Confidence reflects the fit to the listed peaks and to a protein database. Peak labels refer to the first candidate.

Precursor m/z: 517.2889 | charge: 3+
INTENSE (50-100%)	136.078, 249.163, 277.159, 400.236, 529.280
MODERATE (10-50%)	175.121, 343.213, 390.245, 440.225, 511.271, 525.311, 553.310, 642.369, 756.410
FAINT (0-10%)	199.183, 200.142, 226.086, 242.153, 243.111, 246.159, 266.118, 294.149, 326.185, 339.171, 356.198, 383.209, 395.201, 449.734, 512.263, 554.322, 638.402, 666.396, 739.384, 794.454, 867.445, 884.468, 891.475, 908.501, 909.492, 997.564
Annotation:
mz,ion
136.08,imm Y
175.12,y1
242.15,internal IQ
243.11,internal QN
246.16,y2
249.16,a2
277.16,b2
326.19,y3-NH3
343.21,y3
356.20,internal IQN
383.21,y4-NH3
390.25,internal LYI
400.24,y4
440.23,b3
511.27,y5-H2O
525.31,a4
529.28,y5
553.31,b4
638.40,a5
642.37,y6
666.40,b5
739.38,y7-NH3
756.41,y7
794.45,b6
867.45,y8-NH3
884.47,y8
891.48,b7-NH3
908.50,b7
997.56,y9
First choice: YLYIIQNLEGPAR (near certain, 99%)
Modified residues: none
Calculated monoisotopic mass: 1548.8300 Da
Precursor mass error: +9.6 ppm
Source protein: Solute carrier family 2, facilitated glucose transporter member 4 (SLC2A4, P14672)
Location: 229-241
Protein's organism: Homo sapiens
Residues the ladder does not order: Y1-L2

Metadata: The material is from Homo sapiens. enzyme=trypsin. Frag. method: HCD.